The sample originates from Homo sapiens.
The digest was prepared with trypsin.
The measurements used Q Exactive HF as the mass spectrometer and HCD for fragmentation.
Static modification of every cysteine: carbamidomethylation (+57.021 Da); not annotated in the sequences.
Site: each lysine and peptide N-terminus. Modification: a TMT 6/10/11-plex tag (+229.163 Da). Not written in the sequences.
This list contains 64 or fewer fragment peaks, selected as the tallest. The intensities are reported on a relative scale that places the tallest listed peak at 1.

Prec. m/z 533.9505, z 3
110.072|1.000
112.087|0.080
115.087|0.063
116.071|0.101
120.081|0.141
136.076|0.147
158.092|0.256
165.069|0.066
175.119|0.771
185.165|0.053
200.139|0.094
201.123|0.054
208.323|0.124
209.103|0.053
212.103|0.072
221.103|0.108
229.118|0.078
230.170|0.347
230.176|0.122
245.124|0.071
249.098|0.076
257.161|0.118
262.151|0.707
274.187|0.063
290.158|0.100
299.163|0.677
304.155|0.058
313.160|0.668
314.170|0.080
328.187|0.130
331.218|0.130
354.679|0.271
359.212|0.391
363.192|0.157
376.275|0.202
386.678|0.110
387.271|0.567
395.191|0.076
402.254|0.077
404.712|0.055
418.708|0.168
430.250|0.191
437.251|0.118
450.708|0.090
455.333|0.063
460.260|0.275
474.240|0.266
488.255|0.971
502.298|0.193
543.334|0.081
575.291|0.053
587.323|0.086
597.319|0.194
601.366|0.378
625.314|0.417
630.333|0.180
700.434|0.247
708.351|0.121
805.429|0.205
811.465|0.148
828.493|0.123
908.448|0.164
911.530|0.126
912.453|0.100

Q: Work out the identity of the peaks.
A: 175.119 [y1+], 274.187 [y2+], 387.271 [y3+], 502.298 [y4+], 601.366 [y5+], 700.434 [y6+], 828.493 [y7+], 359.212 [b1+], 488.255 [b2+], 625.314 [b3+], 313.160 [b3++], 386.678 [b4++], 450.708 [b5++], 158.092 [y1-NH3+], 257.161 [y2-NH3+], 811.465 [y7-NH3+], 911.530 [y8-CH4SO+], 304.155 [b3-H2O++], 708.351 [b4-CH4SO+], 331.218 [a1+], 460.260 [a2+], 597.319 [a3+], 201.123 [internal DL-CO], 229.118 [internal DL], 314.170 [internal VVD], 328.187 [internal VDL], 474.240 [internal M(+15.99)QVV], 110.072 [Imm-H], 112.087 [Imm-R-NH3], 230.170 [cleaved tag]

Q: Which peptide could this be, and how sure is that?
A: {"EEHM(+15.99)QVVDLVR": 0.99}

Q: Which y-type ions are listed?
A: y1, y2, y3, y4, y5, y6 and y7.